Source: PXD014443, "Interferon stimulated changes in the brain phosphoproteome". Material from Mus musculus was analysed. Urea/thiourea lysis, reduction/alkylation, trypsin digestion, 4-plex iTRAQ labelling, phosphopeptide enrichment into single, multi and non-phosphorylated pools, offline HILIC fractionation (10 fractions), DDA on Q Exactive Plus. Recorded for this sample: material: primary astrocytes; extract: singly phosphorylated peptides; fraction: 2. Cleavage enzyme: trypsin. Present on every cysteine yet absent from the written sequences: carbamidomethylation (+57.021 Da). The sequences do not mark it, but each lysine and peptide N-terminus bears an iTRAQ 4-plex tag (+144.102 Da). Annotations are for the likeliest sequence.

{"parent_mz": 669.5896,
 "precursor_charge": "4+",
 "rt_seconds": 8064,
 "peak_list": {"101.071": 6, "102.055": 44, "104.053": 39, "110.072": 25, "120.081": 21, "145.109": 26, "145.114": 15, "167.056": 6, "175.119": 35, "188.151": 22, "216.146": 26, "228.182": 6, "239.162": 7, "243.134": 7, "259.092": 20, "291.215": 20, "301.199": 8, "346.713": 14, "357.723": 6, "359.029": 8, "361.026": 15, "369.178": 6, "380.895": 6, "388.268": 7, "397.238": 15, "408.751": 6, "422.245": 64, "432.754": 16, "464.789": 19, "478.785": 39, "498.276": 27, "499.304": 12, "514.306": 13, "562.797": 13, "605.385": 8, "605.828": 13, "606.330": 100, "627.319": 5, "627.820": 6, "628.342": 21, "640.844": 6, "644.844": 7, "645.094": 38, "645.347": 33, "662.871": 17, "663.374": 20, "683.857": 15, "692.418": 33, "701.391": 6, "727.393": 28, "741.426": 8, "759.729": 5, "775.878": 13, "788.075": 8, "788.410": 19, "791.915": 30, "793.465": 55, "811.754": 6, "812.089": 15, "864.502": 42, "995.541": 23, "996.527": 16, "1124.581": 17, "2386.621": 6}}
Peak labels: y1 +R = 175.119, y4 +SAK = 605.385, y5 +S = 692.418, y5 2+ = 346.713, y6 +T = 793.465, y6 2+ = 397.238, y7 +A = 864.502, y7 2+ = 432.754, y8 +M = 995.541, y8 2+ = 498.276, y9 +E = 1124.581, y9 2+ = 562.797, y10 2+ +E = 627.319, y11 2+ +L = 683.857, b1 +A = 216.146, b4 2+ +PKE = 357.723, b5 2+ +E = 422.245, b6 2+ +L = 478.785, b7 2+ +A = 514.306, y13-H3PO4 2+ = 775.878, b9-H3PO4 2+ = 606.330, b10-H3PO4 2+ = 662.871, b11-H3PO4 2+ = 727.393, b12-H3PO4 2+ = 791.915, a1 = 188.151, prec-H3PO4 4+ = 645.094, EL internal = 243.134, EE internal = 259.092, PKE internal = 499.304, PKEE internal = 628.342, PKEEL internal = 741.426, imm. E = 102.055, imm. M = 104.053, intact tag = 145.109, y10 2+ isotope = 627.820, prec-H3PO4 4+ isotope = 645.347, b10-H3PO4 2+ isotope = 663.374
Best candidate: APKEELAS(ph)DLEEMATSSAKR (confidence 99%)
Modified residues: phosphorylation on S8; Error: +1.6 ppm; Intensity explained: 77%; Backbone bonds with an ion: 14 of 19; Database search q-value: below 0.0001; From protein: Nucleolar protein 56 (Nop56, Q9D6Z1); Location: 506-525; Neutral mass: 2674.329 Da